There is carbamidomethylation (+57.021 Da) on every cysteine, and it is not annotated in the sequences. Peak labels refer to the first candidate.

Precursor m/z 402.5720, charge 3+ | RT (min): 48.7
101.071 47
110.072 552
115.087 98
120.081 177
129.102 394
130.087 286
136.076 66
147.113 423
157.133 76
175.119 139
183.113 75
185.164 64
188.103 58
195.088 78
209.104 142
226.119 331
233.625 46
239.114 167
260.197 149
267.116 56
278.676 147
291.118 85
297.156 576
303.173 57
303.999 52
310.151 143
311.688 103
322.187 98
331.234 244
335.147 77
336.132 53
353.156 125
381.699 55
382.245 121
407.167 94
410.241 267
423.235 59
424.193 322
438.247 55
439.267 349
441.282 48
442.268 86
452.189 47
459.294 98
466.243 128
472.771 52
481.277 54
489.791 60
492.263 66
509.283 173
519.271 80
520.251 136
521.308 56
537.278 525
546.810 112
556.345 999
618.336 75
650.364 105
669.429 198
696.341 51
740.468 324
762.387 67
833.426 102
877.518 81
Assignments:
147.113,y1
260.197,y2
331.234,y3
459.294,y4
556.345,y5
278.676,y5^2+
669.429,y6
740.468,y7
877.518,y8
439.267,y8^2+
489.791,y9^2+
546.810,y10^2+
466.243,b4
233.625,b4^2+
537.278,b5
650.364,b6
129.102,y1-H2O
130.087,y1-NH3
441.282,y4-H2O
442.268,y4-NH3
481.277,y9-NH3^2+
519.271,b5-H2O
520.251,b5-NH3
438.247,a4
509.283,a5
209.104,internal HA
226.119,internal PQ
239.114,internal TH
297.156,internal PQA
310.151,internal THA
322.187,internal HAI
335.147,internal NTH-H2O
353.156,internal NTH
410.241,internal AIPQ
423.235,internal THAI
424.193,internal NTHA
101.071,imm. Q
110.072,imm. H
Proposed peptide: INTHAIPQAIK [very strong]
Bonds covered: 10 of 10
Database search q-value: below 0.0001

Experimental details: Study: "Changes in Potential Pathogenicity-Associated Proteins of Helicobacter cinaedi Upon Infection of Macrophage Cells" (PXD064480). Species sampled: Helicobacter cinaedi CCUG 18818 = ATCC BAA-847. Recorded for this sample: strain: ATCC BAA-847. enzyme=trypsin. Measured on Q Exactive HF.